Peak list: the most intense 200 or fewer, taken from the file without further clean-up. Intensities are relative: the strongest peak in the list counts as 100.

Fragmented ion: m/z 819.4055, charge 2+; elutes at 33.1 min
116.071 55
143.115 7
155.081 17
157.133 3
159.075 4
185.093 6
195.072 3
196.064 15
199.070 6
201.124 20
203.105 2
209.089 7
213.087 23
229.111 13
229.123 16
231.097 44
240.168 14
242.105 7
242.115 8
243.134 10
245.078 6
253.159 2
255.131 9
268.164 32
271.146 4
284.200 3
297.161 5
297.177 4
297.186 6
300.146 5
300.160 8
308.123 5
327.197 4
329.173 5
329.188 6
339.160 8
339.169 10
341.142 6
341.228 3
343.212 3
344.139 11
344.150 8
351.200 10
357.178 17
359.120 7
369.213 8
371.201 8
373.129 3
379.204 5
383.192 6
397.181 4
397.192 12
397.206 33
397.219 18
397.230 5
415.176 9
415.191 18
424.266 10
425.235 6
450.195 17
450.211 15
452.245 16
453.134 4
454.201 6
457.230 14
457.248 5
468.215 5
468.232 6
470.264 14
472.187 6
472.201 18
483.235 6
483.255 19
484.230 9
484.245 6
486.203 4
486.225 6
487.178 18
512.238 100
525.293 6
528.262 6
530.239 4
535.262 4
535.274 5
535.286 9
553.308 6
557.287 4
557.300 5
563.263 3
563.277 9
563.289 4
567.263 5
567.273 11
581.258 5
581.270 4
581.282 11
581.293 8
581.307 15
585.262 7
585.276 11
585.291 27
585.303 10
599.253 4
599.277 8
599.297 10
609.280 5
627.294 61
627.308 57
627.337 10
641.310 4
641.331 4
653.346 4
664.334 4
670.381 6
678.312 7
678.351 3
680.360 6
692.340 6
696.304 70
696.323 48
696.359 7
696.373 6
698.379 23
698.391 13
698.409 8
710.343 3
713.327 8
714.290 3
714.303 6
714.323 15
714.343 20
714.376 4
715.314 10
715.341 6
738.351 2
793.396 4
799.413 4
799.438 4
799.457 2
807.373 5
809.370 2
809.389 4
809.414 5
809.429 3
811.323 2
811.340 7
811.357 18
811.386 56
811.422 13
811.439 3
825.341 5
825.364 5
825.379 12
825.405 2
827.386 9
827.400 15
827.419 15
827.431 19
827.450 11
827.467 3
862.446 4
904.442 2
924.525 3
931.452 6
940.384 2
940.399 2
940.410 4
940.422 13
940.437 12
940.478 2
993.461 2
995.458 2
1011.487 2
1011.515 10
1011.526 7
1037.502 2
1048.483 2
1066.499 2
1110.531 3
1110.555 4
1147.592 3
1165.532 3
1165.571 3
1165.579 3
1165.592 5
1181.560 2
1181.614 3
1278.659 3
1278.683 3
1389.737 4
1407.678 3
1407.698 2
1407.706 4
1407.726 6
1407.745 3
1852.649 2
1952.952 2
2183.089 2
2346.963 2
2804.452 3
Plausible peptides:
#1 LDLDAGLEPSPGLEDP [99%]
Mods: none
Molecular formula: C71H112N16O28
Protein: Interleukin-21 receptor (IL21R, Q9HBE5)
Residues: 402-417
Species: Homo sapiens
Measured neutral mass: 1636.796 Da
Order not fixed by the main ion series: L1-D2, L3-D4
Identified fragments: 116.071 -> y1 | 201.124 -> a2 | 213.087 -> y2-18 | 229.123 -> b2 | 231.097 -> y2 | 242.115 -> internal SPG | 268.164 -> internal PGL | 300.160 -> internal LDA | 339.169 -> internal PSPG | 344.150 -> internal DLD | 357.178 -> internal LDAG | 397.206 -> internal GLEP | 452.245 -> internal PSPGL | 457.230 -> b4 | 512.238 -> y5-18 | 528.262 -> b5 | 530.239 -> y5 | 557.300 -> a6 | 567.273 -> b6-18 | 581.293 -> internal PSPGLE | 585.291 -> b6 | 609.280 -> y6-18 | 627.294 -> y6 | 670.381 -> a7 | 680.360 -> b7-18 | 696.323 -> y7-18 | 698.379 -> b7 | 714.323 -> y7 | 715.314 -> y7+i | 793.396 -> y8-18 | 799.413 -> a8 | 809.414 -> b8-18 | 811.386 -> y8 | 827.419 -> b8 | 940.422 -> y9 | 993.461 -> b10-18 | 1011.515 -> b10 | 1110.531 -> y11 | 1147.592 -> b12-18 | 1165.579 -> b12 | 1181.560 -> y12 | 1278.659 -> b13 | 1389.737 -> b14-18 | 1407.726 -> b14

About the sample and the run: The material is from Homo sapiens. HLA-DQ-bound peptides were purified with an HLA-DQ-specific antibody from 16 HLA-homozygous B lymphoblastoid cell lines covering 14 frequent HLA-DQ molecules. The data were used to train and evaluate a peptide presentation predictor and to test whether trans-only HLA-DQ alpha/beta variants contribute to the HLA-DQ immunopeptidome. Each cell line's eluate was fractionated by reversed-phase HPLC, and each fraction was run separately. No digest: the peptides were measured without adding a protease. The data come from TripleTOF 5600.